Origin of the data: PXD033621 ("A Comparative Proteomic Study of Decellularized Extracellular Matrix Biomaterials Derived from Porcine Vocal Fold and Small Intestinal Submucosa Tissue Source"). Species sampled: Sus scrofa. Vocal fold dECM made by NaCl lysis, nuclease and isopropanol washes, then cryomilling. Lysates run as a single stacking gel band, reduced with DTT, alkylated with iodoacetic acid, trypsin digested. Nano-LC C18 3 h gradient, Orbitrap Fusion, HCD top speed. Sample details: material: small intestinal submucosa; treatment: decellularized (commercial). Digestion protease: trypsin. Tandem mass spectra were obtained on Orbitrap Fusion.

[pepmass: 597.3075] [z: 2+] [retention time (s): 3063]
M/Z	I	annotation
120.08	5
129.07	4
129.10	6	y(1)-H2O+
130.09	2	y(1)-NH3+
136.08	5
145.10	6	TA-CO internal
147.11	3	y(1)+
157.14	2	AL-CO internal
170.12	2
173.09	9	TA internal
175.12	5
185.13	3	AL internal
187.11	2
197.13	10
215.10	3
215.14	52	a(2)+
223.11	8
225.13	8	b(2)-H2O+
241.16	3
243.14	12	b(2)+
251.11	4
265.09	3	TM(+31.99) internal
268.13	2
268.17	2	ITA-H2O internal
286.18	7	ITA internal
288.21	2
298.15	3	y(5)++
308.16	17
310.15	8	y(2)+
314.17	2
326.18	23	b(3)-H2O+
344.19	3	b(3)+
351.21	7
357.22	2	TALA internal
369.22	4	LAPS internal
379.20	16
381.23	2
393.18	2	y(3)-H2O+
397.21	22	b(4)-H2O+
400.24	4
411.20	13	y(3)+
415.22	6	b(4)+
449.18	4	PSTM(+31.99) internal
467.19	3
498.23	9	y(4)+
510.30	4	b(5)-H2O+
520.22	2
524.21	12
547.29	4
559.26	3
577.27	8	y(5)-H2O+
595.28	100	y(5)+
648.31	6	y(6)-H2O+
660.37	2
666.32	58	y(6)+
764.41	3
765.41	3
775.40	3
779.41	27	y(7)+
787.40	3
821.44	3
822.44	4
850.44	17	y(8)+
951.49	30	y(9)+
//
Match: EITALAPSTM(+31.99)K
Assignment confidence: 0.75
Not ruled out: ELTALAPSTM(+31.99)K 0.15
These differ only by I and L, which have the same mass.